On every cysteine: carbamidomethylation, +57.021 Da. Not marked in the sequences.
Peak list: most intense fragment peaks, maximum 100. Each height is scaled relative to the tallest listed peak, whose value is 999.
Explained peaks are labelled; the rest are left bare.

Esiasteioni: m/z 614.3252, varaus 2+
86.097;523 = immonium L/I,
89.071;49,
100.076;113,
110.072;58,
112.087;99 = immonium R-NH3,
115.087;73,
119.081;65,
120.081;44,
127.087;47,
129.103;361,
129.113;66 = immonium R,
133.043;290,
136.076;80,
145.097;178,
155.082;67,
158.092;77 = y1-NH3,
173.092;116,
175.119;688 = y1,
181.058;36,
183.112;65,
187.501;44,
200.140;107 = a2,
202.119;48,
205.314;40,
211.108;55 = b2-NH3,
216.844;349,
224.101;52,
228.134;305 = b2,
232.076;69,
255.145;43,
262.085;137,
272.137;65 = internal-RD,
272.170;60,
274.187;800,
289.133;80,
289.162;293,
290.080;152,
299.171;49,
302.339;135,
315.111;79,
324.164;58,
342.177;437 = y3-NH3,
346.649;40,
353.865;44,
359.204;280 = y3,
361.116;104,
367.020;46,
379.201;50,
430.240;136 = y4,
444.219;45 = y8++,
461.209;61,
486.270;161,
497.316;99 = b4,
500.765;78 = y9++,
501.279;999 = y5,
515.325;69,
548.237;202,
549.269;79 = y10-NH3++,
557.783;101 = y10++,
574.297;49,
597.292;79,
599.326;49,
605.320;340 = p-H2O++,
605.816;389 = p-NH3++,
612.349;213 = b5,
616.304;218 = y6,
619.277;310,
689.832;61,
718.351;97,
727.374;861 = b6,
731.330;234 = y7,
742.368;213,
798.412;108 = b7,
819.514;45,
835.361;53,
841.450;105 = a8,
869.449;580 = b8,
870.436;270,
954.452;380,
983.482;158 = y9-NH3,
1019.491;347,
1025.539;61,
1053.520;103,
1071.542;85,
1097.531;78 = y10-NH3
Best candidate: INLRDDAAPSR [confident, 99%]
Modified residues: none; Formula: C50H86N18O18; Monoisotopic mass: 1226.6367 Da; Intensity explained: 51%; Cleavages seen: 9 of 10; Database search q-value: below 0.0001; Observed mass: 1226.636 Da

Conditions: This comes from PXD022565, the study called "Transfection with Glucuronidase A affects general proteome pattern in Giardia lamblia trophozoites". The sample material stems from Giardia duodenalis assemblage B. Experimental condition: strain: WBC6; material: trophozoites; genotype: wild type (untransfected); medium: modified TYI-S-33. The proteins underwent trypsin digestion. Mass spectrometer: Q Exactive HF. Fragmentation method: HCD.